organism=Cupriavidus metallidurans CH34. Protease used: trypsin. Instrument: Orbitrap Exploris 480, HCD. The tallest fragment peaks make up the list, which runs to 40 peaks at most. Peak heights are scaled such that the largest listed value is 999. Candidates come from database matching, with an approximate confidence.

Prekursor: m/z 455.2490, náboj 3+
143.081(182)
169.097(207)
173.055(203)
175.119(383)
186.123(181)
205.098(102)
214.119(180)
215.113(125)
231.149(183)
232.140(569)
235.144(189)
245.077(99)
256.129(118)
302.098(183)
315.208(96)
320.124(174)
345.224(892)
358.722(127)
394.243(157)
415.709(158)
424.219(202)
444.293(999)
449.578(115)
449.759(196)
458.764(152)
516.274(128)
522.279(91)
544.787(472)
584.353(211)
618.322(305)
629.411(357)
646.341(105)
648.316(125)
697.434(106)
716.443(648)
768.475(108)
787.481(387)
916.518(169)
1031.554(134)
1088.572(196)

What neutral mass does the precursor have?
From (m/z − 1.00728) × 3 we get 1362.725 Da.

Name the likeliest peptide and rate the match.
KFGDEASK(cam)VIGR
Probability: 0.90
Competing matches: none in contention

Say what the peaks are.
444.293: y4; 345.224: y3; 716.443: y6; 232.140: y2; 544.787: y10++; 787.481: y7; 175.119: y1; 629.411: y5; 618.322: y11++; 173.055: int. GD; 1088.572: y10; 449.759: y8-H2O++; 302.098: int. GDE; 320.124: int. FGD; 916.518: y8; 394.243: y7++; 458.764: y8++; 1031.554: y9; 516.274: y9++; 358.722: y6++; 215.113: y2-NH3; 449.578: precursor-NH3+++; 205.098: int. FG; 245.077: int. DE; 315.208: y5++

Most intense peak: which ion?
m/z 444.293 is y4: the last 4 residues (VIGR), charge 1+.